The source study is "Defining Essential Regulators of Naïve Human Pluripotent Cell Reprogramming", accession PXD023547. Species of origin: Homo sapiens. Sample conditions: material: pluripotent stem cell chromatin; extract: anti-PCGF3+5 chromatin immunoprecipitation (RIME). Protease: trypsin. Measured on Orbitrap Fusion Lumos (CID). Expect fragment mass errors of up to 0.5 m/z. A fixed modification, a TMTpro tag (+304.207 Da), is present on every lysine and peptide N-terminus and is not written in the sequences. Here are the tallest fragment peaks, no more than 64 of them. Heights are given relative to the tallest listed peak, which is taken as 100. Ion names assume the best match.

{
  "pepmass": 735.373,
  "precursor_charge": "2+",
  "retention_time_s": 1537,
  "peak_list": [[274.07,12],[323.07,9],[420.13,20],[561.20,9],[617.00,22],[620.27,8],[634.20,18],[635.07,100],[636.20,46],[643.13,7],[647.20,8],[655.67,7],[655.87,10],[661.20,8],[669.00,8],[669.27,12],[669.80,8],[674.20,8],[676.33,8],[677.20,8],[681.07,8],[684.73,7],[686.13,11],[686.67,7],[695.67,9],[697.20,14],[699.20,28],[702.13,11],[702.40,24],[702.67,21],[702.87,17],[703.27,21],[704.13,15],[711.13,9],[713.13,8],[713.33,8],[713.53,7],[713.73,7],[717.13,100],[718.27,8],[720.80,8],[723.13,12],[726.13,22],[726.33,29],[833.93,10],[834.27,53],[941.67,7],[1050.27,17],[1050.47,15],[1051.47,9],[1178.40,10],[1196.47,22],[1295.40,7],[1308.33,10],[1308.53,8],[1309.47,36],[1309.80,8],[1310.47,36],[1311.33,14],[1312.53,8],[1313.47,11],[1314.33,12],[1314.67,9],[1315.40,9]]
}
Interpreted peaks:
m/z 274.07: y2+
m/z 561.20: y5+
m/z 834.27: y8+
m/z 1050.27: y10+
m/z 420.13: b1+
m/z 723.13: b4+
m/z 1196.47: b9+
m/z 1295.40: b10+
m/z 1178.40: b9-H2O+
m/z 726.33: precursor-H2O++
ID: DTDSSVASEVR
Posterior probability: 95%
Modified residues: only the fixed ones; Molecular formula: C53[13C]7H101N15[15N]2O25; Backbone bonds with an ion: 6 of 10; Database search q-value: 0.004; Protein match: Lipolysis-stimulated lipoprotein receptor (LSR, Q86X29); Taxon: Homo sapiens